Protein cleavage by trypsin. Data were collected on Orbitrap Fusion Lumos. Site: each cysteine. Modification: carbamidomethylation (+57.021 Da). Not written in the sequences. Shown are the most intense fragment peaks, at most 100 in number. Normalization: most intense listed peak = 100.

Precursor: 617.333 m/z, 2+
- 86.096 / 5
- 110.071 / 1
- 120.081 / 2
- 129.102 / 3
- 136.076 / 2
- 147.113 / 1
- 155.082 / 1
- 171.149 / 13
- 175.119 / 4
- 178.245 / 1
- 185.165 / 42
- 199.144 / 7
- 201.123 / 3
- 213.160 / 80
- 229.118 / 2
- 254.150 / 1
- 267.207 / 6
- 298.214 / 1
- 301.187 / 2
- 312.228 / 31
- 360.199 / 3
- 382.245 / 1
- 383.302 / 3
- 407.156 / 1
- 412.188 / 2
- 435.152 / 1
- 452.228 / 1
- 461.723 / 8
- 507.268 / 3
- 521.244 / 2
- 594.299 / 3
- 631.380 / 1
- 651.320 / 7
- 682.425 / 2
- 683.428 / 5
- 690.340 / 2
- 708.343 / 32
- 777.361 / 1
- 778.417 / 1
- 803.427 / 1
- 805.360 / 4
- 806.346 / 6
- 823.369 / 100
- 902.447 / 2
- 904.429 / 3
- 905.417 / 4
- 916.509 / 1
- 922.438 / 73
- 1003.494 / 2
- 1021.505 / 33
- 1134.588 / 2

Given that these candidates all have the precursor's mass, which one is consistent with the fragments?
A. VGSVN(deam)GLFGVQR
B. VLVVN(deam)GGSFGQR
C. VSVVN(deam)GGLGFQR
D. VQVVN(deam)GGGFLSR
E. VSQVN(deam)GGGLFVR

B; VLVVN(deam)GGSFGQR. Matched b and y ions stand at 2 for A, 14 for B, 3 for C, 2 for D and 2 for E.

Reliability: very high
Fragment matches: y1+ (175.119); y3+ (360.199); y4+ (507.268); y5+ (594.299); y6+ (651.320); y7+ (708.343); y8+ (823.369); y8++ (412.188); y9+ (922.438); y9++ (461.723); y10+ (1021.505); y11+ (1134.588); b2+ (213.160); b3+ (312.228); y8-H2O+ (805.360); y8-NH3+ (806.346); y9-H2O+ (904.429); y9-NH3+ (905.417); y10-H2O+ (1003.494); a2+ (185.165); VV-CO internal (171.149); VV internal (199.144); Imm-L/I (86.096); Imm-F (120.081)